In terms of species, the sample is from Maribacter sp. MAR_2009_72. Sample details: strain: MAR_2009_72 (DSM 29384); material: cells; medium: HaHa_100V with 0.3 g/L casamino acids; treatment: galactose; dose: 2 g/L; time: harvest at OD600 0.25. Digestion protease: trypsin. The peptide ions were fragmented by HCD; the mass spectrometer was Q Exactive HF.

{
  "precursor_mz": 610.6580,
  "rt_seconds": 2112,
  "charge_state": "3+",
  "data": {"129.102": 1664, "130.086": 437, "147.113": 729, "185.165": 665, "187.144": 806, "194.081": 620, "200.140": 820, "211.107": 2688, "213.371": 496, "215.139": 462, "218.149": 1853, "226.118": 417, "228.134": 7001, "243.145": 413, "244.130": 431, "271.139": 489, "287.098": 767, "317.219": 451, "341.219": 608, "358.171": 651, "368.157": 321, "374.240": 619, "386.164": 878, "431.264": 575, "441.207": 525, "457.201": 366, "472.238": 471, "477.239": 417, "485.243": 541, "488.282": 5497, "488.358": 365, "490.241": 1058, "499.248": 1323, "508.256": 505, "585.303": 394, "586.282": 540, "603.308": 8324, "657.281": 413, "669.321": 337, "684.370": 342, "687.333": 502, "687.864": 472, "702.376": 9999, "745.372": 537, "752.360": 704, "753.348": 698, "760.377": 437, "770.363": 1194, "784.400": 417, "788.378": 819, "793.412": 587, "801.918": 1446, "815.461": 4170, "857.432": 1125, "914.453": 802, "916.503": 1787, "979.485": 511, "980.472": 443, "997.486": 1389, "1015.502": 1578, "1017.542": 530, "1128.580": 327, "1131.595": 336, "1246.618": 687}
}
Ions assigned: y_1+ +K (147.113) | y_2+ +A (218.149) | y_3+ +V (317.219) | y_4+ +G (374.240) | y_5+ +G (431.264) | y_6+ +G (488.282) | y_7+ +N[Deamidated] (603.308) | y_8+ +V (702.376) | y_9+ +I (815.461) | y_10+ +T (916.503) | y_11+ +T (1017.542) | y_12+ +N (1131.595) | y_13+ +D (1246.618) | y_14++ +K (687.864) | y_15++ +D (745.372) | y_16++ +I (801.918) | b_2+ +VQ (228.134) | b_3+ +I (341.219) | b_8+ (914.453) | b_9+ +T (1015.502) | b_9++ (508.256) | b_10+ +I (1128.580) | y_1-H2O+ (129.102) | y_1-NH3+ (130.086) | y_7-NH3+ (586.282) | y_16-NH3++ (793.412) | y_17-NH3++ (857.432) | b_2-NH3+ (211.107) | b_9-H2O+ (997.486) | b_9-H2O++ (499.248) | a_2+ (200.140) | int. TI-CO (187.144) | int. TI (215.139) | int. DK (244.130) | int. GGGV (271.139) | int. N[Deamidated]GGG (287.098) | int. KDN (358.171) | int. IDKD (472.238)
Match: VQIDKDNTTIVN[Deamidated]GGGVAK
Reliability: very high
Theoretical neutral mass: 1828.9531 Da | Precursor mass error: -0.5 ppm | Intensity explained: 82% | Precursor neutral mass: 1828.952 Da | Residues whose order the peaks leave open: V1-Q2